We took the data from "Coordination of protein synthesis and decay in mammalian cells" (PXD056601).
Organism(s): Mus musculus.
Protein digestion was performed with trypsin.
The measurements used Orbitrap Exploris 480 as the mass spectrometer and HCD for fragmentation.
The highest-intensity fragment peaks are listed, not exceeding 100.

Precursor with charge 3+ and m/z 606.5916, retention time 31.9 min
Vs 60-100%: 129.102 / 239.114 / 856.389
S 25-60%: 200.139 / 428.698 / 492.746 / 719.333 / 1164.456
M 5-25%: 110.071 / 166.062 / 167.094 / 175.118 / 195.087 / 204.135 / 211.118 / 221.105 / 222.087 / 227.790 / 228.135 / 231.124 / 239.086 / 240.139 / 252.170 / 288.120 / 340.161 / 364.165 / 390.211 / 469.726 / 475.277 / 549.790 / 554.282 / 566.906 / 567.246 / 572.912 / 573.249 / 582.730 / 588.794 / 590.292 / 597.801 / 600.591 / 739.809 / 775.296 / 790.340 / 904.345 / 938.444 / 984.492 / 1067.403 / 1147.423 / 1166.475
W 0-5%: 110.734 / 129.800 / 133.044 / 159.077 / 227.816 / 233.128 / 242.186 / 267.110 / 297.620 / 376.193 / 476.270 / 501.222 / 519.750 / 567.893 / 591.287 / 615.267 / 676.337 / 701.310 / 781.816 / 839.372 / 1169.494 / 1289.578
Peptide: THTGEKPYEC[Carbamidomethyl]NHC[Carbamidomethyl]GK [firm, 99%]
Mods: carbamidomethylation on C10 and carbamidomethylation on C13
Error: -5.0 ppm
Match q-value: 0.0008
Order not fixed by the main ion series: G4-K6, G14-K15
Assignments: y1-H2O at 129.102, b2 at 239.114, y9 at 1164.456, H immonium at 110.071, y3 at 364.165, y13²⁺ at 790.340, y2 at 204.135, y14³⁺ M+1 at 573.249, y7 at 904.345, y6 at 775.296, prec-H2O³⁺ at 600.591, y12²⁺ at 739.809, y9-NH3 at 1147.423, y9²⁺ at 582.730, a2 at 211.118, b2-H2O at 221.105, y14³⁺ at 572.912, b3 at 340.161, y8 at 1067.403, internal TGE at 288.120, y4 at 501.222, y13-NH3²⁺ at 781.816, C(cam) immonium at 133.044, y5 at 615.267, b7²⁺ at 376.193
Another precursor seems to contribute: NLKHEAESQR/2 at m/z 606.31, with y1 at 175.118, b2 at 228.135, y3 at 390.211, y5 at 590.292, y6 at 719.333, y7 at 856.389, y8 at 984.492